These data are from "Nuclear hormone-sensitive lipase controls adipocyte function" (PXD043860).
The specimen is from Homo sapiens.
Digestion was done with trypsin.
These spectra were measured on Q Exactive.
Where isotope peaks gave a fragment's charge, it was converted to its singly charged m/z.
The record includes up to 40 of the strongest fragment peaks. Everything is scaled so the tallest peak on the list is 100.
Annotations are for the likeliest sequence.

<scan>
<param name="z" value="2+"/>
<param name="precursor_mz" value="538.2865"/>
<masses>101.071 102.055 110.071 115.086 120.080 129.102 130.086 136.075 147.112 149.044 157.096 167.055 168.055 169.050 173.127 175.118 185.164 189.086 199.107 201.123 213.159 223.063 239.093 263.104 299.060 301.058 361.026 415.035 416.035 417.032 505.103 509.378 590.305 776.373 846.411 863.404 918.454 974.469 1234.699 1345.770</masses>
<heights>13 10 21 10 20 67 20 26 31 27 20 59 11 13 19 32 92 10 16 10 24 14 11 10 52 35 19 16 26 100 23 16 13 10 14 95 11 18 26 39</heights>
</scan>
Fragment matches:
y1 +K	147.112
y7	776.373
y8 +S	863.404
b2 +LV	213.159
y1-H2O	129.102
y1-NH3	130.086
a2	185.164
Imm-E	102.055
Leading candidate: LVSGNSIEEK
How sure: 90%
Modifications: none
Formula: C45H78N12O18
Calculated mass: 1074.5557 Da
Intensity explained: 32%
Bonds covered: 3 of 9
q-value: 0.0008
Source protein: E1A-binding protein p400 (EP400, Q96L91)
Protein positions: 2021-2030
Protein's organism: Homo sapiens
Measured neutral mass: 1074.558 Da